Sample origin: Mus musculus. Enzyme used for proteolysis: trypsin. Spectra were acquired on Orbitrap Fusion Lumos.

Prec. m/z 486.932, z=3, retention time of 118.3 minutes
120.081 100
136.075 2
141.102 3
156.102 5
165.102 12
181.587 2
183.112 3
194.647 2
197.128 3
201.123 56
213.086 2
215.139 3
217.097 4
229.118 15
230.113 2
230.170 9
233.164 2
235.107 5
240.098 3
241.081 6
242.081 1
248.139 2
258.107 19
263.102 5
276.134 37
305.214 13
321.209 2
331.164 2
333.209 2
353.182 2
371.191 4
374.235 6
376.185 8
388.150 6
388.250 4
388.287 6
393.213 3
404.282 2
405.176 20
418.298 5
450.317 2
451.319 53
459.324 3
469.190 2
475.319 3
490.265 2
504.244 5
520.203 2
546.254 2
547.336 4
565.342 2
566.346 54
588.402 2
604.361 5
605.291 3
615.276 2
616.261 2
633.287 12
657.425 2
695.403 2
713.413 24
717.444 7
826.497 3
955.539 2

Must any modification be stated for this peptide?
Yes. Modification(s): a TMTpro tag on K9.

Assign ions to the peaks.
y1	451.319
y2	566.346
y3	713.413
y4	826.497
y5	955.539
b2	229.118
b3	376.185
b4	504.244
b5	633.287
y3-H2O	695.403
b5-H2O	615.276
b5-NH3	616.261
a2	201.123
a5	605.291
QE-CO internal	230.113
FD-CO internal	235.107
QE-H2O internal	240.098
FQ-CO internal	248.139
QE internal	258.107
FD internal	263.102
FQ internal	276.134
QEI-H2O internal	353.182
QEI internal	371.191
FQE internal	405.176
immonium F	120.081
cleaved tag	305.214

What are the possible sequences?
DIFQEIFDK[+304.2071]
ID confidence: very strong

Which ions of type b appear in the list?
b2, b3, b4 and b5.

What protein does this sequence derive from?
Isocitrate dehydrogenase [NADP], mitochondrial (Idh2, P54071), residues 264 to 272.

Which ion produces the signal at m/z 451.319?
It is y1 at m/z 451.319: the last residue (K), charge 1+.